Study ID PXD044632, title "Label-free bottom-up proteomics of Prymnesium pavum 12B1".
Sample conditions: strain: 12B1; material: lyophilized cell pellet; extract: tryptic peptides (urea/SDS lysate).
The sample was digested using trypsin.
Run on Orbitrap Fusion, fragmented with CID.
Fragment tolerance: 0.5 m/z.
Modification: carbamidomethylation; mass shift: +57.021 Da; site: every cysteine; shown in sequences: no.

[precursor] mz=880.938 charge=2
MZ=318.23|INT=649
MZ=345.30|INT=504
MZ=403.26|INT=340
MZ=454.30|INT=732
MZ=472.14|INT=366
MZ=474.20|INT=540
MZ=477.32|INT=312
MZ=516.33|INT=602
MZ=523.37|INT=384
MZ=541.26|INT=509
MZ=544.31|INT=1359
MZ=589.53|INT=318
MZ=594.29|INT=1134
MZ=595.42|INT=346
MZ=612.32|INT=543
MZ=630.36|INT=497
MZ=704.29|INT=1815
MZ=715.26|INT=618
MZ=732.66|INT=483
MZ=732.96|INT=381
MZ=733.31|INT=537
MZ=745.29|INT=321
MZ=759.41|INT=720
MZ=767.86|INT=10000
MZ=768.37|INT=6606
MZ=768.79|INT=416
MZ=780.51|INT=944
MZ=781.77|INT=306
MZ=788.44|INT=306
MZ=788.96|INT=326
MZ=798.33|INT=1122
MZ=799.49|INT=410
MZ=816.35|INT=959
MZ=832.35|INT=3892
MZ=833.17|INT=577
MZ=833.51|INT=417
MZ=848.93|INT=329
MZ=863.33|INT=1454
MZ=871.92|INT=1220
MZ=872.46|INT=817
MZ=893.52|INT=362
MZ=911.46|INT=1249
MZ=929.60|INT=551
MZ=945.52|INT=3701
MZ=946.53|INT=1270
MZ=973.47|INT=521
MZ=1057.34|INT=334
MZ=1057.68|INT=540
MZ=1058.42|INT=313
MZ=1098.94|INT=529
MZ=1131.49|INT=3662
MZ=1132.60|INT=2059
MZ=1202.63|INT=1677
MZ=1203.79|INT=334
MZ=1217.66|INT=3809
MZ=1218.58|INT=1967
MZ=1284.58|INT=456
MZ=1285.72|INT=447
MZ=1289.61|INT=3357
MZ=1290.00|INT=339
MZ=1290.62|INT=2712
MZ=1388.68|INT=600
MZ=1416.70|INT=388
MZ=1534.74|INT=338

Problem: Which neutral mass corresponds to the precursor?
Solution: Mass (neutral) 1759.861 Da, computed as (m/z − 1.00728) × 2.

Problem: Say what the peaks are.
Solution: 345.30 = y3+ +GLR, 474.20 = y4+ +E, 704.29 = y6+ +DD, 832.35 = y7+ +Q, 945.52 = y8+ +L, 1131.49 = y9+ +W, 1202.63 = y10+ +A, 1289.61 = y11+ +S, 745.29 = y13++ +TV, 788.96 = y14++ +S, 472.14 = b5+, 630.36 = b7+ +SA, 816.35 = b8+ +W, 929.60 = b9+ +L, 1057.68 = b10+ +Q, 1416.70 = b13+ +DDE, 454.30 = b5-H2O+, 541.26 = b6-H2O+, 612.32 = b7-H2O+, 798.33 = b8-H2O+, 911.46 = b9-H2O+, 788.44 = a8+, 871.92 = parent-H2O++, 799.49 = b8-H2O+ M+1, 833.17 = y7+ M+1, 946.53 = y8+ M+1, 1132.60 = y9+ M+1, 1203.79 = y10+ M+1

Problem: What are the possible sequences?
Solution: IASTVSAWLQDDEGLR, probability 99%

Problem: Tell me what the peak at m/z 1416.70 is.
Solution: Ion b13+ is the peak at m/z 1416.70: the first 13 residues (IASTVSAWLQDDE), charge 1+.

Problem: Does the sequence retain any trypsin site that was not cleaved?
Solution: There are none.